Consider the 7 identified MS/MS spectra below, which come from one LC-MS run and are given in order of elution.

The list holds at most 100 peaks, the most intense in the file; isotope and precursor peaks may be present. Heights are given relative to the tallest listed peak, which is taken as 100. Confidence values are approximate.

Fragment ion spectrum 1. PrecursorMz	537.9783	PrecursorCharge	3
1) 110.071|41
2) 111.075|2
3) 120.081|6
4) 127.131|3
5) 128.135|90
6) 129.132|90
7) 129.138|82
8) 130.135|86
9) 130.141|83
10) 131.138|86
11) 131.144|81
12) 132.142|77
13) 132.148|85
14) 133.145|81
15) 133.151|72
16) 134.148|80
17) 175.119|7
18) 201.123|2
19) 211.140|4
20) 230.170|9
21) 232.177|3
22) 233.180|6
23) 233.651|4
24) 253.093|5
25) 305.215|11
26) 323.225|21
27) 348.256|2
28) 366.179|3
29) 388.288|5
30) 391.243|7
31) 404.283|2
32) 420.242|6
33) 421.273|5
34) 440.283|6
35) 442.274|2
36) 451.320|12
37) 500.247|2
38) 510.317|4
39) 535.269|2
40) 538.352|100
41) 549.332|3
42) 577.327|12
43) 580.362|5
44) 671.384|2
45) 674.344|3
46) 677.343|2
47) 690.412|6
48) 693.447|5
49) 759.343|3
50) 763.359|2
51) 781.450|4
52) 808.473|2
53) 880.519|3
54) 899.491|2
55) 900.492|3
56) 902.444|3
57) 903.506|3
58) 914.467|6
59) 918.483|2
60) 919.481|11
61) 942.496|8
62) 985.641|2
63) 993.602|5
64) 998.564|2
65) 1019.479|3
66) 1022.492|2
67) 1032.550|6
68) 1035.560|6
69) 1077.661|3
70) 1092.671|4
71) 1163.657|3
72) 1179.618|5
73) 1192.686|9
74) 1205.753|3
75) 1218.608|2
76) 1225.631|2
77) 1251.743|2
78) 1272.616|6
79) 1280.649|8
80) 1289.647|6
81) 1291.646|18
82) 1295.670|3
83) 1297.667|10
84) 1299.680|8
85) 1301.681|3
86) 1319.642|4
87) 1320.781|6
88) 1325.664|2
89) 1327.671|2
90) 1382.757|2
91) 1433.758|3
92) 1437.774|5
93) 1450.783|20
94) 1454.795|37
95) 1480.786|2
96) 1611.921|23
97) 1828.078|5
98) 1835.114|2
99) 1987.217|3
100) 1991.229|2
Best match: [TMTpro]-DDRLDIEK[TMTpro] (probable, 90%)
Modified residues: a TMTpro tag on the N-terminus and a TMTpro tag on K8 | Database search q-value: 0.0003
Peak labels: 127.13 is reporter ion, 128.14 is reporter ion, 129.13 is reporter ion, 129.14 is reporter ion, 130.14 is reporter ion, 130.14 is reporter ion, 131.14 is reporter ion, 131.14 is reporter ion, 132.14 is reporter ion, 132.15 is reporter ion, 133.15 is reporter ion, 133.15 is reporter ion, 134.15 is reporter ion, 305.22 is intact tag, 420.24 is b1, 451.32 is y1, 535.27 is b2, 580.36 is y2, 674.34 is b3-NH3, 693.45 is y3, 808.47 is y4, 919.48 is b5, 1077.66 is y6, 1192.69 is y7, 1611.92 is parent

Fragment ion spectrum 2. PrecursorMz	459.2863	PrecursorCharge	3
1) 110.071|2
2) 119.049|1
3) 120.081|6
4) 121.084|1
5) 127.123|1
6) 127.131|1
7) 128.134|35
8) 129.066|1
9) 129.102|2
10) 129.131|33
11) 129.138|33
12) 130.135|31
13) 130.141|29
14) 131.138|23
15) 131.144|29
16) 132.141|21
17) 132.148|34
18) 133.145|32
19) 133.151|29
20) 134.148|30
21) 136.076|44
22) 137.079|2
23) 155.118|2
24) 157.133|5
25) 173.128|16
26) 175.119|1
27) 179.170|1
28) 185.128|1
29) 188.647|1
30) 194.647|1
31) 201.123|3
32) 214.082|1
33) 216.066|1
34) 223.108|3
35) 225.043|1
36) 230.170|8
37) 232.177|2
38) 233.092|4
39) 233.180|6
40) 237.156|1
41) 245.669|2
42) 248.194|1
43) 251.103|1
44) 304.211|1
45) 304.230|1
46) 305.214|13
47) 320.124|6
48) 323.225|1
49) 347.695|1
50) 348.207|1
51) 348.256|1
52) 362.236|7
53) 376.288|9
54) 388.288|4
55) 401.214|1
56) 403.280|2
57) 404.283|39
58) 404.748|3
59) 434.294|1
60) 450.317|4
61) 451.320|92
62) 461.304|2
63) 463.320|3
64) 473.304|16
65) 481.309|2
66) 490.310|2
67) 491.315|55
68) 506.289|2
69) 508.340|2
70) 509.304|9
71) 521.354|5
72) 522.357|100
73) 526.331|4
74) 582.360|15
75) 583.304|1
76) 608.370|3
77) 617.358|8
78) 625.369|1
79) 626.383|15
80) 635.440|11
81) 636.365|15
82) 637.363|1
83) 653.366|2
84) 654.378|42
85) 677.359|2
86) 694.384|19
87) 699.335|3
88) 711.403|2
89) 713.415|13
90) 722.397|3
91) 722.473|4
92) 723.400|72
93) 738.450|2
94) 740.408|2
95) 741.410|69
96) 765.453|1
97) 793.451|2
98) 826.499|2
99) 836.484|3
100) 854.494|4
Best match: [TMTpro]-VSYSLAK[TMTpro] (secure, 99%)
Modified residues: a TMTpro tag on the N-terminus and a TMTpro tag on K7 | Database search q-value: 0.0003
Peak labels: 127.12 is reporter ion, 127.13 is reporter ion, 128.13 is reporter ion, 129.13 is reporter ion, 129.14 is reporter ion, 130.14 is reporter ion, 130.14 is reporter ion, 131.14 is reporter ion, 131.14 is reporter ion, 132.14 is reporter ion, 132.15 is reporter ion, 133.15 is reporter ion, 133.15 is reporter ion, 134.15 is reporter ion, 136.08 is immonium Y, 137.08 is immonium Y iso1, 157.13 is int LA-CO, 173.13 is int SL-CO, 185.13 is int LA, 201.12 is int SL, 223.11 is int SY-CO, 233.09 is int SY-H2O, 251.10 is int SY, 305.21 is intact tag, 376.29 is a1, 404.28 is b1, 434.29 is y1-NH3, 451.32 is y1, 463.32 is a2, 473.30 is b2-H2O, 491.32 is b2, 522.36 is y2, 626.38 is a3, 635.44 is y3, 636.37 is b3-H2O, 637.36 is b3-H2O iso1, 654.38 is b3, 713.42 is a4, 722.47 is y4, 723.40 is b4-H2O, 741.41 is b4, 826.50 is a5, 836.48 is b5-H2O, 854.49 is b5

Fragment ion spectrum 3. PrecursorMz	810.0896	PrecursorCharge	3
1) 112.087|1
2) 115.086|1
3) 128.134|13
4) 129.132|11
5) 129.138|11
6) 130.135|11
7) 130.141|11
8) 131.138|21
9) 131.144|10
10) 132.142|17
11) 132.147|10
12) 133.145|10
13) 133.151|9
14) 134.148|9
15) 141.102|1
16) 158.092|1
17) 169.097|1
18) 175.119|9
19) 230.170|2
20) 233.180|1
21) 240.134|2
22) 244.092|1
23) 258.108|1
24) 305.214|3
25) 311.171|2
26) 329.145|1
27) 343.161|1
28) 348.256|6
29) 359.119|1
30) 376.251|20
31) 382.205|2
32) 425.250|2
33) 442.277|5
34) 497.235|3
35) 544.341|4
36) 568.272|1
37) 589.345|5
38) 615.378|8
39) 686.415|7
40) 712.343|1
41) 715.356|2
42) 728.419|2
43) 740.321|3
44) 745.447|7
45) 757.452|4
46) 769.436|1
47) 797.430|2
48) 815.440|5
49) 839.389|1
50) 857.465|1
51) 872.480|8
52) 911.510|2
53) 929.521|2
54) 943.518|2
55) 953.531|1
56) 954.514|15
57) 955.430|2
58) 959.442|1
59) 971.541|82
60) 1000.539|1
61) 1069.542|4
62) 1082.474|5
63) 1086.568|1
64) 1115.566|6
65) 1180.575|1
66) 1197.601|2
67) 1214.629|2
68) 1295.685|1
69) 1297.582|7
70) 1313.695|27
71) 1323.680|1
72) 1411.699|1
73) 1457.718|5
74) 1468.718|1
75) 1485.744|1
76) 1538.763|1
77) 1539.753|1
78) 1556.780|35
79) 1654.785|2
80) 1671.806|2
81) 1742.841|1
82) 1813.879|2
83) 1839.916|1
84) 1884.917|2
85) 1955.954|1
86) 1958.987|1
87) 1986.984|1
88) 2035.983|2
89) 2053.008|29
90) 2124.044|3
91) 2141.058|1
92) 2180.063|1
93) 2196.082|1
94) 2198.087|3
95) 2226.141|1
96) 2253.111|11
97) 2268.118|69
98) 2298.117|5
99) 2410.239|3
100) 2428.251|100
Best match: [TMTpro]-APAAAADAGDVQDPERFPGLR (secure, 99%)
Modified residues: a TMTpro tag on the N-terminus | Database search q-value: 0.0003
Peak labels: 112.09 is immonium R-NH3, 128.13 is reporter ion, 129.13 is reporter ion, 129.14 is reporter ion, 130.14 is reporter ion, 130.14 is reporter ion, 131.14 is reporter ion, 131.14 is reporter ion, 132.14 is reporter ion, 132.15 is reporter ion, 133.15 is reporter ion, 133.15 is reporter ion, 134.15 is reporter ion, 141.10 is int PA-CO, 158.09 is y1-NH3, 169.10 is int PA, 175.12 is y1, 240.13 is int PAA, 244.09 is int QD, 258.11 is int AAD, 305.21 is intact tag, 311.17 is int PAAA, 329.15 is int AAAD, 343.16 is int DVQ, 348.26 is a1, 359.12 is int DAGD, 376.25 is b1, 425.25 is y4-NH3, 442.28 is y4, 497.24 is int PAAAAD, 544.34 is b3, 589.35 is y5, 615.38 is b4, 686.42 is b5, 728.42 is y6-NH3, 745.45 is y6, 757.45 is b6, 857.47 is y7-NH3, 872.48 is b7, 943.52 is b8, 953.53 is y8-H2O, 954.51 is y8-NH3, 971.54 is y8, 1000.54 is b9, 1069.54 is y9-NH3, 1086.57 is y9, 1115.57 is b10, 1197.60 is y10-NH3, 1214.63 is b11, 1295.69 is y11-H2O, 1313.70 is y11, 1411.70 is y12-NH3, 1457.72 is b13, 1468.72 is y13-NH3, 1485.74 is y13, 1538.76 is y14-H2O, 1539.75 is y14-H2O iso1, 1556.78 is y14, 1654.79 is y15-NH3, 1671.81 is y15, 1742.84 is y16, 1813.88 is y17, 1839.92 is b16, 1884.92 is y18, 1955.95 is y19, 1958.99 is a17, 1986.98 is b17, 2035.98 is y20-NH3, 2053.01 is y20, 2124.04 is b19-NH3, 2141.06 is b19, 2428.25 is parent

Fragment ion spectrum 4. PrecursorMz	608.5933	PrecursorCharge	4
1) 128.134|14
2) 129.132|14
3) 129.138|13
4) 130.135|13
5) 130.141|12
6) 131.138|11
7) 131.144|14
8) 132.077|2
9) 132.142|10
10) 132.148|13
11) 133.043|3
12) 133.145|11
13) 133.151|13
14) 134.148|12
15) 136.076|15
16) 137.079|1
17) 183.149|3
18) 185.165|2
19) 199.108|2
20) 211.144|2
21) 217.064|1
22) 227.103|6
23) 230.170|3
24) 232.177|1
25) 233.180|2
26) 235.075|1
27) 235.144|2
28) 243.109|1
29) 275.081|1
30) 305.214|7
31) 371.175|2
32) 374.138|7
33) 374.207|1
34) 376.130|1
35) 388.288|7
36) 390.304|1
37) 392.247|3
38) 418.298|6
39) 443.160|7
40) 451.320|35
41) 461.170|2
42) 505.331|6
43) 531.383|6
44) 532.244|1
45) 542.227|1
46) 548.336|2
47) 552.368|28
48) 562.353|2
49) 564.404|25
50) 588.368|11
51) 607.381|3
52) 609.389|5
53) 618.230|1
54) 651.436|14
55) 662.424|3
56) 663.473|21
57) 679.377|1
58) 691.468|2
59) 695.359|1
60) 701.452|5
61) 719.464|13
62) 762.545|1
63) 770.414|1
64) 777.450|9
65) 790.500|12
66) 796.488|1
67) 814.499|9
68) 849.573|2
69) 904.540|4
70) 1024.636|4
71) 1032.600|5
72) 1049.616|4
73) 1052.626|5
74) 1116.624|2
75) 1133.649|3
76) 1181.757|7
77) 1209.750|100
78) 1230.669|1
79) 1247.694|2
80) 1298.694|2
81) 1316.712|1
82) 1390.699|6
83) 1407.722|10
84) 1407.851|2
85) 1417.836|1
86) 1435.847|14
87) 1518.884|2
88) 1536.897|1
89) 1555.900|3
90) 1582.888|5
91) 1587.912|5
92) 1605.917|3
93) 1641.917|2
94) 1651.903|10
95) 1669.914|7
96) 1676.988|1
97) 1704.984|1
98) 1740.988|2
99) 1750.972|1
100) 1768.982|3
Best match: [TMTpro]-SITIANQTNC[Carbamidomethyl]PLYVTK[TMTpro] (secure, 99%)
Modified residues: a TMTpro tag on the N-terminus, carbamidomethylation on C10 and a TMTpro tag on K16 | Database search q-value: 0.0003
Peak labels: 128.13 is reporter ion, 129.13 is reporter ion, 129.14 is reporter ion, 130.14 is reporter ion, 130.14 is reporter ion, 131.14 is reporter ion, 131.14 is reporter ion, 132.14 is reporter ion, 132.15 is reporter ion, 133.04 is immonium C(cam), 133.15 is reporter ion, 133.15 is reporter ion, 134.15 is reporter ion, 136.08 is immonium Y, 137.08 is immonium Y iso1, 305.21 is intact tag, 371.18 is int C[Carbamidomethyl]PL, 374.21 is int PLY, 376.13 is int TNC[Carbamidomethyl], 392.25 is b1, 451.32 is y1, 505.33 is b2, 552.37 is y2, 588.37 is b3-H2O, 651.44 is y3, 691.47 is a4, 701.45 is b4-H2O, 719.46 is b4, 790.50 is b5, 796.49 is y4-H2O, 814.50 is y4, 904.54 is b6, 1024.64 is y6, 1032.60 is b7, 1116.62 is b8-NH3, 1133.65 is b8, 1230.67 is b9-NH3, 1247.69 is b9, 1390.70 is b10-NH3, 1407.72 is b10
Probably mixed in: [TMTpro]-ILMDK[TMTpro]PEM[Oxidation]SVVLK[TMTpro], charge 4, m/z 608.62; its peaks: 531.38 is b2, 564.40 is y2, 662.42 is b3, 663.47 is y3, 762.55 is y4, 777.45 is b4, 849.57 is y5, 1209.75 is b5, 1435.85 is b7, 1582.89 is b8, 1669.91 is b9, 1768.98 is b10

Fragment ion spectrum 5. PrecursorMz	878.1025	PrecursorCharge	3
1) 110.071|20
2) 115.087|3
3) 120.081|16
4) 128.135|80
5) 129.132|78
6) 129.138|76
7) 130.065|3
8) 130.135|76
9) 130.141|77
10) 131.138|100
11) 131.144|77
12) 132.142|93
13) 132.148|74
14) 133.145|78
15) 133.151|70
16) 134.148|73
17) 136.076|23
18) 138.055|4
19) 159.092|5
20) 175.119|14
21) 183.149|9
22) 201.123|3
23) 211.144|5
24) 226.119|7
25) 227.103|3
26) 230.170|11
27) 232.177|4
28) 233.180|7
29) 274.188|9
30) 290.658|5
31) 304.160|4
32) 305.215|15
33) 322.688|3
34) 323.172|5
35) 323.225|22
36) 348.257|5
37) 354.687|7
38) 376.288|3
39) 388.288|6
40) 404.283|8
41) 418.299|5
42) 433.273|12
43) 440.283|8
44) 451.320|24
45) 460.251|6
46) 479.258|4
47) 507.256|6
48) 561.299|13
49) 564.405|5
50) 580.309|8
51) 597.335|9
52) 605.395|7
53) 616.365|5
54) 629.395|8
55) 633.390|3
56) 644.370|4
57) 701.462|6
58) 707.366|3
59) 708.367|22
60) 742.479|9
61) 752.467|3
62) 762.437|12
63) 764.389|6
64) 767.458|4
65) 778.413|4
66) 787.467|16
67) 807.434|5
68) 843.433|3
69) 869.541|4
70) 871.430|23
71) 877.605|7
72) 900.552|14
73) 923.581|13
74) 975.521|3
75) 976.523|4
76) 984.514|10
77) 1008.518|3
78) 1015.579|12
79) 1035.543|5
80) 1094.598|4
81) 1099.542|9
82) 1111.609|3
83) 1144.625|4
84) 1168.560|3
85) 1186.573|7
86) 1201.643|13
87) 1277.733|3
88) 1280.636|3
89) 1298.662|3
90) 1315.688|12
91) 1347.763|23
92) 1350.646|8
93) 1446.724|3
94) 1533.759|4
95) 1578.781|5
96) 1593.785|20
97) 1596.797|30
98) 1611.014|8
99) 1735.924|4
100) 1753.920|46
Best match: [TMTpro]-QM[Oxidation]QYLDSMNGEDLLLTGEVR (secure, 99%)
Modified residues: a TMTpro tag on the N-terminus and oxidation on M2 | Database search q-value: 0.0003
Peak labels: 128.14 is reporter ion, 129.13 is reporter ion, 129.14 is reporter ion, 130.14 is reporter ion, 130.14 is reporter ion, 131.14 is reporter ion, 131.14 is reporter ion, 132.14 is reporter ion, 132.15 is reporter ion, 133.15 is reporter ion, 133.15 is reporter ion, 134.15 is reporter ion, 136.08 is immonium Y, 175.12 is y1, 274.19 is y2, 305.22 is intact tag, 433.27 is b1, 460.25 is y4, 561.30 is y5, 580.31 is b2, 644.37 is b3-CH4SO, 708.37 is b3, 787.47 is y7, 807.43 is b4-CH4SO, 843.43 is a4, 871.43 is b4, 900.55 is y8, 984.51 is b5, 1015.58 is y9, 1035.54 is b6-CH4SO, 1099.54 is b6, 1144.63 is y10, 1168.56 is b7-H2O, 1186.57 is b7, 1201.64 is y11, 1298.66 is y12-NH3, 1315.69 is y12, 1446.72 is y13, 1533.76 is y14

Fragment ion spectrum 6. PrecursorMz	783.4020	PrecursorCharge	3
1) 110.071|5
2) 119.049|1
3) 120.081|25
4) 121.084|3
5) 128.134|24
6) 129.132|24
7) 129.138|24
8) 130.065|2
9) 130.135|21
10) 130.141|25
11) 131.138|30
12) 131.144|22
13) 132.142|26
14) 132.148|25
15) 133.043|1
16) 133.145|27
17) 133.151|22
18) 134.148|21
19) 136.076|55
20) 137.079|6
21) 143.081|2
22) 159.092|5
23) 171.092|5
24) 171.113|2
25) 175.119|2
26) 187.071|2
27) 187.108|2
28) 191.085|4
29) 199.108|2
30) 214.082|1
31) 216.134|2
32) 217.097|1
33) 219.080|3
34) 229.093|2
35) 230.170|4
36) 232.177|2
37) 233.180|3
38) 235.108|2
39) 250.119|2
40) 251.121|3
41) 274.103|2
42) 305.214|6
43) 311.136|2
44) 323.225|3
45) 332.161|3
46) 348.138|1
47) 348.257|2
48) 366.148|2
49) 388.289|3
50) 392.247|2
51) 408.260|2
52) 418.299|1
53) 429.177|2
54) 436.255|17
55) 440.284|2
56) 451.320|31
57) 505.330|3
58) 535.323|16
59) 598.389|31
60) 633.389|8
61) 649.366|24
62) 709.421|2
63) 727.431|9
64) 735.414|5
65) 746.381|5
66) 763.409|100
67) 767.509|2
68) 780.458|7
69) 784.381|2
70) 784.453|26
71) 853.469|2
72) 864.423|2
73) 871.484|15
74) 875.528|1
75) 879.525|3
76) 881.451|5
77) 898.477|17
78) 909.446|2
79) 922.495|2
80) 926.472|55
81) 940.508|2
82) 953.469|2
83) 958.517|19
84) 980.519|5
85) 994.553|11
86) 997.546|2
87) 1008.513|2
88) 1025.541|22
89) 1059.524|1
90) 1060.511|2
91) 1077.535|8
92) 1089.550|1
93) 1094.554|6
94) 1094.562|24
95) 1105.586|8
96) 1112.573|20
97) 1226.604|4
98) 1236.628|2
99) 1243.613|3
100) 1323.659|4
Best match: [TMTpro]-MVNNYVSMFSSGEFK[TMTpro] (secure, 99%)
Modified residues: a TMTpro tag on the N-terminus and a TMTpro tag on K15 | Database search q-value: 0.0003
Peak labels: 120.08 is immonium F, 121.08 is immonium F iso1, 128.13 is reporter ion, 129.13 is reporter ion, 129.14 is reporter ion, 130.14 is reporter ion, 130.14 is reporter ion, 131.14 is reporter ion, 131.14 is reporter ion, 132.14 is reporter ion, 132.15 is reporter ion, 133.15 is reporter ion, 133.15 is reporter ion, 134.15 is reporter ion, 136.08 is immonium Y, 137.08 is immonium Y iso1, 187.07 is int GE, 187.11 is int VS, 191.09 is int SM-CO, 217.10 is int FS-H2O, 219.08 is int SM, 229.09 is int NN, 235.11 is int FS, 274.10 is int SGE, 305.21 is intact tag, 348.14 is int SMF-H2O, 366.15 is int SMF, 408.26 is a1, 436.26 is b1, 451.32 is y1, 535.32 is b2, 598.39 is y2, 649.37 is b3, 709.42 is y3-H2O, 727.43 is y3, 735.41 is a4, 746.38 is b4-NH3, 763.41 is b4, 853.47 is y5-H2O, 871.48 is y5, 898.48 is a5, 909.45 is b5-NH3, 926.47 is b5, 940.51 is y6-H2O, 958.52 is y6, 997.55 is a6, 1008.51 is b6-NH3, 1025.54 is b6, 1094.56 is b7-H2O, 1105.59 is y7, 1112.57 is b7, 1236.63 is y8, 1243.61 is b8, 1323.66 is y9

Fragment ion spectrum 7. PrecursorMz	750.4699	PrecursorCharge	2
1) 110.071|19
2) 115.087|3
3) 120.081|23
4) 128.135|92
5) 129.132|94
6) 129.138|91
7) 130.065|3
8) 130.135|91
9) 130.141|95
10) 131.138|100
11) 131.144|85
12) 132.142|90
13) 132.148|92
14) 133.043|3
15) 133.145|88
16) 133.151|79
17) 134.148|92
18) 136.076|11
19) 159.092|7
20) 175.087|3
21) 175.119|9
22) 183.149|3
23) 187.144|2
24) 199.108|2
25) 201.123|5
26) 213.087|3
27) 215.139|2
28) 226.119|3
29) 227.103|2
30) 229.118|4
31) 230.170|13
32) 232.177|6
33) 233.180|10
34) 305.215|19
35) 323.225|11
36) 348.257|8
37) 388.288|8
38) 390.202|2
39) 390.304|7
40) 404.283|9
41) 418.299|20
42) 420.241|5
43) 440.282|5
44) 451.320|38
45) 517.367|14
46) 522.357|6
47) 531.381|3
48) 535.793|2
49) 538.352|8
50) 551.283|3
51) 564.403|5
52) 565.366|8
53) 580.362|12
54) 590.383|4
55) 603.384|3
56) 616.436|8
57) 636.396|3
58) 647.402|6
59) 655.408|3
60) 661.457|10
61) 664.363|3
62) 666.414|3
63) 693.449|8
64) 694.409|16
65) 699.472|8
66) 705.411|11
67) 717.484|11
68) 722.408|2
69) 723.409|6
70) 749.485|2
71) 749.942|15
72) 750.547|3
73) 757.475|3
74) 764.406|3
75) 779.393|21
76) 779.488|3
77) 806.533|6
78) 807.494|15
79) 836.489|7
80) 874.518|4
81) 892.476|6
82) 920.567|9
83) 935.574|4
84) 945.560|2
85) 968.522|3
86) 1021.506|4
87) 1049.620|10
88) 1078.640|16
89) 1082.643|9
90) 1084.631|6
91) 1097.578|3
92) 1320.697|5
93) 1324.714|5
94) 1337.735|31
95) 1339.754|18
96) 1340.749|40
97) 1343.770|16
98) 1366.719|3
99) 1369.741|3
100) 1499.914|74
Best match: [TMTpro]-LFELLEK[TMTpro] (probable, 90%); alternatively [TMTpro]-IFEILEK[TMTpro] (outside chance, 10%)
Modified residues: a TMTpro tag on the N-terminus and a TMTpro tag on K7 | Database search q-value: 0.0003
Peak labels, assuming the first: 120.08 is immonium F, 128.14 is reporter ion, 129.13 is reporter ion, 129.14 is reporter ion, 130.14 is reporter ion, 130.14 is reporter ion, 131.14 is reporter ion, 131.14 is reporter ion, 132.14 is reporter ion, 132.15 is reporter ion, 133.15 is reporter ion, 133.15 is reporter ion, 134.15 is reporter ion, 305.22 is intact tag, 390.20 is int FEL, 390.30 is a1, 418.30 is b1, 451.32 is y1, 565.37 is b2, 580.36 is y2, 666.41 is a3, 693.45 is y3, 694.41 is b3, 806.53 is y4, 807.49 is b4, 935.57 is y5, 1049.62 is b6, 1082.64 is y6

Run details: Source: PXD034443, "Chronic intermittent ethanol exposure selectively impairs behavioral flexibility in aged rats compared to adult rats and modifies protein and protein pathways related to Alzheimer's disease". The biological material was derived from Rattus norvegicus. Conditions of this sample: material: hippocampus; time: aged (70 weeks old at start); tmt mix: ethanol gavage and water gavage rats; fraction: 15. Digestion enzyme: trypsin. These spectra were measured on Q Exactive HF.